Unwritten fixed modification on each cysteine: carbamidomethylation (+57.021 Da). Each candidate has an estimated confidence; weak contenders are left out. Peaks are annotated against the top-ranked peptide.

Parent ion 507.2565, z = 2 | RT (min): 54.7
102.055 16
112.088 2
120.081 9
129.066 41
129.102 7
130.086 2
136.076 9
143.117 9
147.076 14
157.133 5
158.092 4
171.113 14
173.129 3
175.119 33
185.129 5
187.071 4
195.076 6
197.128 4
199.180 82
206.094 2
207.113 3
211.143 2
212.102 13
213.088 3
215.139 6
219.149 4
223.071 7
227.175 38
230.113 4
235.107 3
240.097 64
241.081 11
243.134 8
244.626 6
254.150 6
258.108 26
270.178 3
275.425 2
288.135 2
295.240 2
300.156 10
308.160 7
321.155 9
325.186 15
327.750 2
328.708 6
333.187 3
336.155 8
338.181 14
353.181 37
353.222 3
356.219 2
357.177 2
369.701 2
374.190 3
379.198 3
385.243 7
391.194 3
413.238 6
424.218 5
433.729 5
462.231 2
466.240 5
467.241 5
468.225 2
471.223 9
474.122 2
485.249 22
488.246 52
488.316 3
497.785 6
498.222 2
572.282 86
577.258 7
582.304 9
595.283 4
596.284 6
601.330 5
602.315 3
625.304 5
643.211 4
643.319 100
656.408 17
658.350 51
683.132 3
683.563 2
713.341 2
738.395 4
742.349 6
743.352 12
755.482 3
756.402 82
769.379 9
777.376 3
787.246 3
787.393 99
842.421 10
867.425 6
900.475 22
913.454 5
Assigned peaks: 102.055 -> a1+, 112.088 -> immonium R-NH3, 120.081 -> immonium F, 136.076 -> immonium Y, 157.133 -> int LA-CO, 158.092 -> y1-NH3+, 175.119 -> y1+, 185.129 -> int LA, 207.113 -> int SF-CO, 230.113 -> a2+, 235.107 -> int SF, 240.097 -> b2-H2O+, 241.081 -> b2-NH3+, 258.108 -> b2+, 321.155 -> y2-NH3+, 338.181 -> y2+, 353.181 -> b3-H2O+, 369.701 -> y6-H2O++, 424.218 -> b4-H2O+, 433.729 -> y7-H2O++, 467.241 -> y3-H2O+, 468.225 -> y3-NH3+, 485.249 -> y3+, 572.282 -> y4+, 625.304 -> y5-H2O+, 643.319 -> y5+, 738.395 -> y6-H2O+, 756.402 -> y6+
Top candidate: EQLASFYR, 0.99
Modified residues: none | Formula: C46H68N12O14 | Theoretical neutral mass: 1012.4978 Da | Share of listed intensity explained: 44% | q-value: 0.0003 | Precursor neutral mass: 1012.498 Da | Order taken from the database: E1-Q2
Probable second peptide in the scan: ILEGLPSER/2 at m/z 507.29, with 227.175 -> b2+, 356.219 -> b3+, 391.194 -> y3+, 413.238 -> b4+, 488.246 -> y4+, 601.330 -> y5+, 658.350 -> y6+, 787.393 -> y7+, 900.475 -> y8+

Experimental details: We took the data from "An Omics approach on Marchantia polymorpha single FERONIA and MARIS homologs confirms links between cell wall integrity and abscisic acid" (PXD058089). Organism(s): Marchantia polymorpha. The sample: run type: fraction series; material: thallus with rhizoids; pooled conditions: Tak-1, Tak-2, Mpfer-1, Mpmri-1; extract: strong cation exchange fractionation; fraction: SCX fraction 7. The sample was digested using trypsin. How were the spectra acquired? On Q Exactive Plus, using HCD.